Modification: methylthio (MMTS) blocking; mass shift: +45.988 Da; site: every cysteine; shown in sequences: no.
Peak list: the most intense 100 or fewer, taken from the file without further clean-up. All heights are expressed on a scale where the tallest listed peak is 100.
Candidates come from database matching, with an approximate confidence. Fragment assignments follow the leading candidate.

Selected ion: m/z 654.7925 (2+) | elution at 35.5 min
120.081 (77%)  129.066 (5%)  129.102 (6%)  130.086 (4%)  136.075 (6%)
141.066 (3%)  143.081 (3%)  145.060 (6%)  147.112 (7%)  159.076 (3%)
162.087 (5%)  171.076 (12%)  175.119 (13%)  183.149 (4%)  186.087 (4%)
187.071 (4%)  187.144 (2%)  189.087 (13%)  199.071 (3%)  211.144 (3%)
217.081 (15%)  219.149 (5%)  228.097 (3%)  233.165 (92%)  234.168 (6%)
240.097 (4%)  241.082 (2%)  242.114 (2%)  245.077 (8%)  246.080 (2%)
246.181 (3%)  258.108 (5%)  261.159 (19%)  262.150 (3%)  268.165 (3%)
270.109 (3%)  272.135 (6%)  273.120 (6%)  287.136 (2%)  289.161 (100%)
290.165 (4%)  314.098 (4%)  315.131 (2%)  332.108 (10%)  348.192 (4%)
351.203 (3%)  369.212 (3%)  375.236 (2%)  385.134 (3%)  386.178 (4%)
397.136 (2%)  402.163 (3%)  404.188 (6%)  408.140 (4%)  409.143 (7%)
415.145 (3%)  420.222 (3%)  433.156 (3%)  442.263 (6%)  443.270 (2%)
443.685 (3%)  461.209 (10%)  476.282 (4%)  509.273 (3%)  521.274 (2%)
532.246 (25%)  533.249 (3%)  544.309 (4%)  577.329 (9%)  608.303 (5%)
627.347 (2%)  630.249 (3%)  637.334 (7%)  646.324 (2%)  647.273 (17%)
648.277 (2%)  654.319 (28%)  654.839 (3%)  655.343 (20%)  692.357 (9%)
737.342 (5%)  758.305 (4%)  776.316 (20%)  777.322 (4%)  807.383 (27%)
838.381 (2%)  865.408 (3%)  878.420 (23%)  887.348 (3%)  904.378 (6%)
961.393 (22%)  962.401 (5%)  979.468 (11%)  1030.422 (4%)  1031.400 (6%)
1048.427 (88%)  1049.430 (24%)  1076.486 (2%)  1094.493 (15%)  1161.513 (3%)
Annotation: 120.081 (imm. F) | 129.066 (AG internal) | 145.060 (SG internal) | 159.076 (DA-CO internal) | 175.119 (y1) | 186.087 (GQ internal) | 187.071 (DA internal) | 217.081 (ED-CO internal) | 233.165 (a2) | 234.168 (a2 M+1) | 240.097 (QE-H2O internal) | 245.077 (ED internal) | 246.080 (ED internal M+1) | 258.108 (QE internal) | 261.159 (b2) | 272.135 (y2-NH3) | 273.120 (SGQ internal) | 289.161 (y2) | 290.165 (y2 M+1) | 315.131 (y6-H2O^2+) | 348.192 (b3) | 386.178 (y3-H2O) | 402.163 (SGQE internal) | 404.188 (y3) | 443.685 (y8-H2O^2+) | 461.209 (y4) | 532.246 (y5) | 533.249 (y5 M+1) | 630.249 (y6-NH3) | 647.273 (y6) | 648.277 (y6 M+1) | 758.305 (y7-H2O) | 776.316 (y7) | 777.322 (y7 M+1) | 887.348 (y8-NH3) | 904.378 (y8) | 961.393 (y9) | 962.401 (y9 M+1) | 1030.422 (y10-H2O) | 1031.400 (y10-NH3) | 1048.427 (y10) | 1049.430 (y10 M+1) | 1161.513 (y11)
Call: FISGQEDAGN[Deamidated]NR
Probability: 98%
Chemical formula: C53H81N17O22
Monoisotopic mass: 1307.5742 Da
Precursor mass error: -2.9 ppm
Cleavages seen: 11 of 11
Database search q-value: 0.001
Precursor neutral mass: 1307.570 Da
Order taken from the database: none

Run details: The sample was prepared from Marchantia polymorpha. The digestion used trypsin. The mass spectrometer used was Orbitrap Exploris 480, with HCD as the fragmentation method.